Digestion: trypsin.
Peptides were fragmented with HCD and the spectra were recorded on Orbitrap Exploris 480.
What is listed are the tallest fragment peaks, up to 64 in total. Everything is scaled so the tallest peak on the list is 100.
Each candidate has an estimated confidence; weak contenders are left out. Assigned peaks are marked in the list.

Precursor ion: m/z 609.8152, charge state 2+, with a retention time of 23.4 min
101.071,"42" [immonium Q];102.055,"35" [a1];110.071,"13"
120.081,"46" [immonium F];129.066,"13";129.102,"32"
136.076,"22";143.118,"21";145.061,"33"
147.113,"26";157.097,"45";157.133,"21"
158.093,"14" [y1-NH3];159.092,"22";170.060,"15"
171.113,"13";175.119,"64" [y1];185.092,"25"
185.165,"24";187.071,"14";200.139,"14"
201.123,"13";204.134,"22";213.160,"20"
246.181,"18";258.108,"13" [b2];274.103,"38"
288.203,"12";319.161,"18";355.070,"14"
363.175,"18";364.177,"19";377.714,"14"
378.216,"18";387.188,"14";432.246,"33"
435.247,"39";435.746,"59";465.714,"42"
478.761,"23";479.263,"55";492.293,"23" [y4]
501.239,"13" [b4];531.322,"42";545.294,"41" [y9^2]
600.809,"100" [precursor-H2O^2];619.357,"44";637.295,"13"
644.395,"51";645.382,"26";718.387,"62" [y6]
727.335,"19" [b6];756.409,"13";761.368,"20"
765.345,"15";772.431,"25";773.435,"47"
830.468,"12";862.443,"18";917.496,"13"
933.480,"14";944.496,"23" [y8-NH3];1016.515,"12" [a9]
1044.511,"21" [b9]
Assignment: EQSRPELGFR
Conf.: firm
Not ruled out: nothing close
Molecular formula: C52H83N17O17
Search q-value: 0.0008
Precursor neutral mass: 1217.616 Da